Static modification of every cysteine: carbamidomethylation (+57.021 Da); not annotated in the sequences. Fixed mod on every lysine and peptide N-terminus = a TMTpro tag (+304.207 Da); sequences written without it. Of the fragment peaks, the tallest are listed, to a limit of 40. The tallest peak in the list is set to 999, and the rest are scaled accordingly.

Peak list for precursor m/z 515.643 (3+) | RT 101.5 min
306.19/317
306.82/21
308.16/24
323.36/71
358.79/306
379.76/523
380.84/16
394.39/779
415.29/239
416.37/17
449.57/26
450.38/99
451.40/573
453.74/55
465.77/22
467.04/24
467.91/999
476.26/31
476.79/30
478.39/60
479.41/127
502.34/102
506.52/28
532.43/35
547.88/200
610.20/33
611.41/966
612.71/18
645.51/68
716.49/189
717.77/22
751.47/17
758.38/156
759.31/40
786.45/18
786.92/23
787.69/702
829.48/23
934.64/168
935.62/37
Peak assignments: 306.19 = y2²⁺, 358.79 = b4²⁺, 379.76 = y3²⁺, 394.39 = b5²⁺, 415.29 = y4²⁺, 451.40 = y1, 467.91 = b6²⁺, 532.43 = b2, 547.88 = b7²⁺, 611.41 = y2, 645.51 = b3, 716.49 = b4, 758.38 = y3, 759.31 = y3 iso1, 787.69 = b5, 829.48 = y4, 934.64 = b6, 935.62 = b6 iso1
Ranked matches:
- NLLAAFCK (99%)
PTMs: only the fixed ones
Molecular formula: C58[13C]14H119N13[15N]4O17S
Theoretical neutral mass: 1543.9042 Da
Intensity explained: 88%
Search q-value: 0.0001
Taxon: Mus musculus
Residues the ladder does not order: N1-L2

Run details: organism=Mus musculus. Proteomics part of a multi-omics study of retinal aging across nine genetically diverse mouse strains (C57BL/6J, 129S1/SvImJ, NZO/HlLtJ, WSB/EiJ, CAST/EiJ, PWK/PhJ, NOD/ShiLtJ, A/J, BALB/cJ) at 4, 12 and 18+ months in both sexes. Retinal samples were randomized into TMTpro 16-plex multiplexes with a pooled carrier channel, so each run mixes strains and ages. Digestion: trypsin. The peptide ions were fragmented by CID; the mass spectrometer was Orbitrap Eclipse. Fragment m/z values are accurate only to about 0.5.